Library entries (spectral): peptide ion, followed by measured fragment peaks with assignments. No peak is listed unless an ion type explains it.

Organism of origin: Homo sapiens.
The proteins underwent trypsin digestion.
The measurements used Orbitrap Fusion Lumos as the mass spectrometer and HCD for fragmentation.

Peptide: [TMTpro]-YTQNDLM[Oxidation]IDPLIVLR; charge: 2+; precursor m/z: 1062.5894
175.118 143 y1
305.214 106 tag ion
324.227 63 internal PLI
387.270 29 y3
423.296 50 internal PLIV
440.282 52 a1
468.277 177 b1
569.325 57 b2
697.382 63 b3
710.491 999 y6
811.426 43 b4
909.428 72 b5-NH3
926.452 163 b5
1021.638 33 y9-CH4SO
1030.588 54 parent-CH4SO^2
1039.534 68 b6
1134.723 61 y10-CH4SO
1135.724 68 y10-CH4SO+i
1350.682 118 b9-CH4SO
1351.685 191 b9-CH4SO+i
1414.680 50 b9
Certainty: secure, 99%

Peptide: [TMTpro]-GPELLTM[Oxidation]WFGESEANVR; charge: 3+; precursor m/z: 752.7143
120.081 270 imm F
159.091 305 imm W
175.119 144 y1
305.214 158 tag ion
459.266 97 y4
588.331 355 b3
675.341 223 y6
701.414 687 b4
804.383 145 y7
814.499 450 b5
861.405 999 y8
897.535 142 b6-H2O
915.545 161 b6
1008.473 666 y9
1062.580 210 b7
1194.551 301 y10
Certainty: secure, 99%

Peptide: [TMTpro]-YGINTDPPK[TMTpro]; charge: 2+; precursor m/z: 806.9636
305.214 87 tag ion
440.282 52 a1
451.319 322 y1
468.277 138 b1
525.299 105 b2
548.372 203 y2
610.387 50 a3
627.414 26 y3-H2O
638.383 84 b3
645.425 999 y3
752.425 53 b4
760.451 13 y4
825.476 12 a5
853.472 25 b5
861.500 11 y5
950.489 25 b6-H2O
968.499 442 b6
975.541 17 y6
Certainty: secure, 99%

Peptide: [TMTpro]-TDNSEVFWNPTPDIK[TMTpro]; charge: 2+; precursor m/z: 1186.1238
305.214 117 tag ion
451.319 604 y1
521.288 228 b2
564.402 390 y2
635.331 88 b3
722.365 94 b4
776.482 999 y4
823.415 70 a5
851.404 688 b5
877.531 71 y5
922.479 113 a6
950.473 671 b6
956.574 93 y6-H2O
974.582 935 y6
1069.547 113 a7
1079.525 69 b7-H2O
1088.625 302 y7
1097.540 713 b7
1177.124 72 parent-H2O^2
1177.607 118 parent-NH3^2
1255.620 100 a8
1274.702 108 y8
1283.617 244 b8
1397.660 432 b9
Certainty: secure, 99%